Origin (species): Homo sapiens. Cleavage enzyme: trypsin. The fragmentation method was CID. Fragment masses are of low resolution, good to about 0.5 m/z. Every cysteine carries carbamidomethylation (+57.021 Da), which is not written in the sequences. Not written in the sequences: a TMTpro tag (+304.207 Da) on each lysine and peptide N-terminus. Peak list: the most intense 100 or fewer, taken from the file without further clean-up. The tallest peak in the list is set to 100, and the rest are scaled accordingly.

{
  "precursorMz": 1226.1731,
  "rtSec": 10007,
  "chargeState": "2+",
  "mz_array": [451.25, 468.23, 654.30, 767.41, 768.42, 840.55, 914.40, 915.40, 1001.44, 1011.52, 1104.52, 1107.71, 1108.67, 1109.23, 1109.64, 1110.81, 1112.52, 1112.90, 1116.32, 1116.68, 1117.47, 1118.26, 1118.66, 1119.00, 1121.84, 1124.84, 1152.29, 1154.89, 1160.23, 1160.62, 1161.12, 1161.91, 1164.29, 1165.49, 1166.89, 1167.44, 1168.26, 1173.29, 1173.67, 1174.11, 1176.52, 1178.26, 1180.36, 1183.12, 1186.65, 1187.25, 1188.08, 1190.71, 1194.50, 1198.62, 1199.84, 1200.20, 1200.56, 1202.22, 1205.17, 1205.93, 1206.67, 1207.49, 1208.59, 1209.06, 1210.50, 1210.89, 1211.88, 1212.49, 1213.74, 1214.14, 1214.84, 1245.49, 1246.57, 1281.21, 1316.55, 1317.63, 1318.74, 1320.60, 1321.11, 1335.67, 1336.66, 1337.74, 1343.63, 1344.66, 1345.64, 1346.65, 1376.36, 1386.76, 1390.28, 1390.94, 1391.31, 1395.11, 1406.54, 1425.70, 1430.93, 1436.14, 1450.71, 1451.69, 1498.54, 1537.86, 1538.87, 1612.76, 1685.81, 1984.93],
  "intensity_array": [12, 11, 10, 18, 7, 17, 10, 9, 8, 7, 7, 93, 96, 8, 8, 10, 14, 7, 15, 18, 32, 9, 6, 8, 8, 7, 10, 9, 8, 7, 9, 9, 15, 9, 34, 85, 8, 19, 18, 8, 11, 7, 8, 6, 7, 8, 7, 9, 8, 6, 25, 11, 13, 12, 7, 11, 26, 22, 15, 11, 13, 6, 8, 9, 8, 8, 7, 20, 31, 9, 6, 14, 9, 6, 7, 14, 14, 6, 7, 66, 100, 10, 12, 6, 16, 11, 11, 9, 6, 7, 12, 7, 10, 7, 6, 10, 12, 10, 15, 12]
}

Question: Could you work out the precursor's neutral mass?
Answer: (m/z − 1.00728) × 2 = 2450.332 Da.

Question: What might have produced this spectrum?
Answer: YWLFSDEVPGLFIEK
Assignment confidence: 0.99
Other contenders: none found

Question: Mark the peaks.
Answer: 451.25 y1, 468.23 b1, 654.30 b2, 767.41 b3, 768.42 b3 13C, 840.55 y4, 914.40 b4, 1001.44 b5, 1107.71 y7, 1116.68 b6, 1206.67 y8, 1207.49 y8 13C, 1245.49 b7, 1316.55 a8, 1335.67 y9, 1336.66 y9 13C, 1344.66 b8, 1450.71 y10, 1451.69 y10 13C, 1498.54 b10, 1537.86 y11, 1538.87 y11 13C

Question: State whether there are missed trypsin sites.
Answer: No missed cleavages.

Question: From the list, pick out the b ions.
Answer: b1, b2, b3, b4, b5, b6, b7, b8 and b10.